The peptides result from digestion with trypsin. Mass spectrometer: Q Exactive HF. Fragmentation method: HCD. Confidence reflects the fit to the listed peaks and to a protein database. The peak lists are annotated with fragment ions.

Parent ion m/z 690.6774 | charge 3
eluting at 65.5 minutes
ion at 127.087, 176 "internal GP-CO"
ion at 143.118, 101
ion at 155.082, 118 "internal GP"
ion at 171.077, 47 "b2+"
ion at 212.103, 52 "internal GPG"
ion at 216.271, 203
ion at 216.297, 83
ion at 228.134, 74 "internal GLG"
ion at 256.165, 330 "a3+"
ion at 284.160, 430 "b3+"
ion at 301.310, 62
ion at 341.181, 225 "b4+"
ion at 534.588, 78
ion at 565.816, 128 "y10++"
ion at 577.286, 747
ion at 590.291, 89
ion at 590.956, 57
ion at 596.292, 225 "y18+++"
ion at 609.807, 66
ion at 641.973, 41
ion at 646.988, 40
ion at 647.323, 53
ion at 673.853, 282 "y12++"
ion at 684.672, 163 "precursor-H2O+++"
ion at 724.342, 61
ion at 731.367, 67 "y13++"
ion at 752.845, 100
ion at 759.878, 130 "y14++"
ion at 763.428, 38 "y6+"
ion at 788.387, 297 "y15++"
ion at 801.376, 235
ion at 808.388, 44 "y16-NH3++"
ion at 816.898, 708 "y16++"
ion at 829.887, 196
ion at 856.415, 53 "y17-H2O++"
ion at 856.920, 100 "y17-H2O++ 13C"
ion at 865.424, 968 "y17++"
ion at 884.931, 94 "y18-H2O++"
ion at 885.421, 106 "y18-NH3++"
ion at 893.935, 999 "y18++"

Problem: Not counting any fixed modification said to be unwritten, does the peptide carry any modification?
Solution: Yes, modified as follows: acetylation on the N-terminus.

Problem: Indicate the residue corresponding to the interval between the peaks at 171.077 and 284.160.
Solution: The match is leucine or isoleucine (L/I): gap 113.083, residue mass 113.084.

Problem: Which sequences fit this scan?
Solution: [Acetyl]-AGLGPGGGDSEGGPRPLFCRK
Certainty: very strong, 99%
Also possible: none